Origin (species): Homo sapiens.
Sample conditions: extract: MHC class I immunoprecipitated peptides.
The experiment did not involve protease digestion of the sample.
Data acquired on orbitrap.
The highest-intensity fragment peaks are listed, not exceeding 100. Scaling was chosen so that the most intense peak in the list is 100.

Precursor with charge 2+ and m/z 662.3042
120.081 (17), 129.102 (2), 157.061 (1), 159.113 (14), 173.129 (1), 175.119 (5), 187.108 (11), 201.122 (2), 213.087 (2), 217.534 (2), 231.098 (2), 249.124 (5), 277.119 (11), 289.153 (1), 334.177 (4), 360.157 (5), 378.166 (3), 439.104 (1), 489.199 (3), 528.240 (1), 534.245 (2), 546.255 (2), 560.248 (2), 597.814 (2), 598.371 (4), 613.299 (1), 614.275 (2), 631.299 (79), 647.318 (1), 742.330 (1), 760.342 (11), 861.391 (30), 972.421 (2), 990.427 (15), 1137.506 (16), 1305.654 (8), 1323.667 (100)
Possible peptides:
1) SVFETEPGGGGMR, very high
Calculated monoisotopic mass: 1322.5925 Da
Mass error: +1.0 ppm
Matched intensity: 65%
Bond coverage: 7 of 12
Protein: GATOR2 complex protein WDR24 (WDR24, Q96S15)
Organism: Homo sapiens
Order taken from the database: S1-V2, G8-M12
Matched peaks: 631.299 -> y7, 861.391 -> y9, 120.081 -> Imm-F, 1137.506 -> y11, 990.427 -> y10, 159.113 -> a2, 760.342 -> y8, 277.119 -> int(FE), 187.108 -> b2, 360.157 -> int(FET-H2O), 175.119 -> y1, 249.124 -> int(FE-CO), 334.177 -> b3, 378.166 -> int(FET), 546.255 -> b5-H2O, 972.421 -> y10-H2O, 614.275 -> y7-NH3, 560.248 -> y11-H2O++, 231.098 -> int(ET), 213.087 -> int(ET-H2O), 534.245 -> y6, 742.330 -> y8-H2O